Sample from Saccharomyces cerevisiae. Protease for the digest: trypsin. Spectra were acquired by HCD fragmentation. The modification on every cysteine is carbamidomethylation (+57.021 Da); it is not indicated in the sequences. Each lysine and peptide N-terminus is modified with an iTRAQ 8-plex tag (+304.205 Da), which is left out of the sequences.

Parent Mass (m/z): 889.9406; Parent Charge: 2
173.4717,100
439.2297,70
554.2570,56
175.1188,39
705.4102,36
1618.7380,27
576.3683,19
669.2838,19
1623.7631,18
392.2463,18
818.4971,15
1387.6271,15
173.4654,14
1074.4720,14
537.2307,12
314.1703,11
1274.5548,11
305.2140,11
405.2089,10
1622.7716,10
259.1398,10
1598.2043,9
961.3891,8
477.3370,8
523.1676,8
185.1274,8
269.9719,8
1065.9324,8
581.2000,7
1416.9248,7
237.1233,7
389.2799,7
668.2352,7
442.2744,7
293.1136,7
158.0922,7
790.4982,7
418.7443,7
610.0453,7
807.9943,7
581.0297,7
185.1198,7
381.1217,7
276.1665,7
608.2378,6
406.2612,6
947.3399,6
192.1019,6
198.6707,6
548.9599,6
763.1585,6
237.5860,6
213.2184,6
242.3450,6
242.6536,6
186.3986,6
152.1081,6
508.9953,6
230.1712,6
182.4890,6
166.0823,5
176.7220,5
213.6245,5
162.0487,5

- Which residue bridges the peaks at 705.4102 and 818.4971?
  The separation is 113.0869, consistent with leucine or isoleucine (L/I) at residue mass 113.0841.

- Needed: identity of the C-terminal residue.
  R, that is, arginine.

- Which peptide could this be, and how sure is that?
  SLAEIYEDDYTR
Match probability: 99%
Other candidates: -

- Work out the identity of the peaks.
  y1 at 175.1188, y2 at 276.1665, y3 at 439.2297, y4 at 554.2570, y5 at 669.2838, y7 at 961.3891, y8 at 1074.4720, y10 at 1274.5548, y11 at 1387.6271, b1 at 392.2463, b3 at 576.3683, b4 at 705.4102, b5 at 818.4971, y1-NH3 at 158.0922, y2-NH3 at 259.1398, y4-NH3 at 537.2307, a2 at 477.3370, a5 at 790.4982, int. LA at 185.1274, int. YE at 293.1136, int. LAE at 314.1703, int. YEDD at 523.1676, cleaved tag at 305.2140

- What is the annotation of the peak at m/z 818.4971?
  The peak at m/z 818.4971 is the ion b5, which here means the first 5 residues (SLAEI), charge 1+.